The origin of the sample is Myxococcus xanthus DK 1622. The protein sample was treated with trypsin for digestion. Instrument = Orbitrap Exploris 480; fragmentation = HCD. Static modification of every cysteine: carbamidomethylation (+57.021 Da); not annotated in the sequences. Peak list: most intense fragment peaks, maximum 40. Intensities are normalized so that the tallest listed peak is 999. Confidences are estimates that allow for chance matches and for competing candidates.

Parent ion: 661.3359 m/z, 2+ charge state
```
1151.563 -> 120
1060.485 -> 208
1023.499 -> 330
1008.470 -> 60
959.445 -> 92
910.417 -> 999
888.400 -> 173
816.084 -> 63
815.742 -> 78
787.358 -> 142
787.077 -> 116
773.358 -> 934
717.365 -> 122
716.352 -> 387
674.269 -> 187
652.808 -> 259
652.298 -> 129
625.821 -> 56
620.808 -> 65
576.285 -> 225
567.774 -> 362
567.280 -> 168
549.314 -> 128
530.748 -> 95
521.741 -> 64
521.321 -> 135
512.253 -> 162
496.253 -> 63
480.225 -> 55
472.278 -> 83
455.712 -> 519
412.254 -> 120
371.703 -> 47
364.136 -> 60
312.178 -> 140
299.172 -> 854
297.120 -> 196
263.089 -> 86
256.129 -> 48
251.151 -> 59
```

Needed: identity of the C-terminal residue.
The residue is arginine (R).

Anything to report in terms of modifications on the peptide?
No, none.

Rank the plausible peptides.
AVQIHGGYGYTR
P(correct): 99%

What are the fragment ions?
int. IH at 251.151; b3 at 299.172; b4 at 412.254; y8++ at 455.712; y4 at 496.253; y9++ at 512.253; a5 at 521.321; b5 at 549.314; y10-H2O++ at 567.280; y10-NH3++ at 567.774; y10++ at 576.285; y11++ at 625.821; y7 at 773.358; y8 at 910.417; y9 at 1023.499; y10 at 1151.563
Apparently also in the isolation window: MMTATLSCDHR [z=2] - b2 at 263.089; y2 at 312.178; b3 at 364.136; y5 at 674.269; y6 at 787.358; y7 at 888.400; y9 at 1060.485